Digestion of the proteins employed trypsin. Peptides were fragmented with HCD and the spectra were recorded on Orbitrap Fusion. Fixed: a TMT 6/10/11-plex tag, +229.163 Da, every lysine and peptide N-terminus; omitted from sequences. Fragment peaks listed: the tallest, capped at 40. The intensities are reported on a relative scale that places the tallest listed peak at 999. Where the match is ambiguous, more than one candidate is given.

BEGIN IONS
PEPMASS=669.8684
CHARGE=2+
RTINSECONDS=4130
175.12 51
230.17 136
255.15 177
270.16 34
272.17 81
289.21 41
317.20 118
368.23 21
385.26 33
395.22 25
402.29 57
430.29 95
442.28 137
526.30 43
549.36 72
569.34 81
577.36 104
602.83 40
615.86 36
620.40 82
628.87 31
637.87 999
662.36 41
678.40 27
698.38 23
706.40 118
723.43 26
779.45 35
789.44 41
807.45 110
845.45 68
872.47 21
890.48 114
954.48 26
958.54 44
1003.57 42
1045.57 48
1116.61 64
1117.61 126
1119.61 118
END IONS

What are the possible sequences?
SIFETM(ox)LPR
Estimated probability: 99%
Not ruled out: none

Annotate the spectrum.
y1+ = 175.12, cleaved tag = 230.17, y2-NH3+ = 255.15, y2+ = 272.17, a1+ = 289.21, b1+ = 317.20, y3-NH3+ = 368.23, y3+ = 385.26, a2+ = 402.29, b2+ = 430.29, a3+ = 549.36, y5-CH4SO+ = 569.34, b3+ = 577.36, parent-CH4SO++ = 637.87, a4+ = 678.40, y6-CH4SO+ = 698.38, b4+ = 706.40, a5+ = 779.45, b5-H2O+ = 789.44, b5+ = 807.45, y7-CH4SO+ = 845.45, b6-CH4SO+ = 890.48, b6+ = 954.48, y8-CH4SO+ = 958.54, b7-CH4SO+ = 1003.57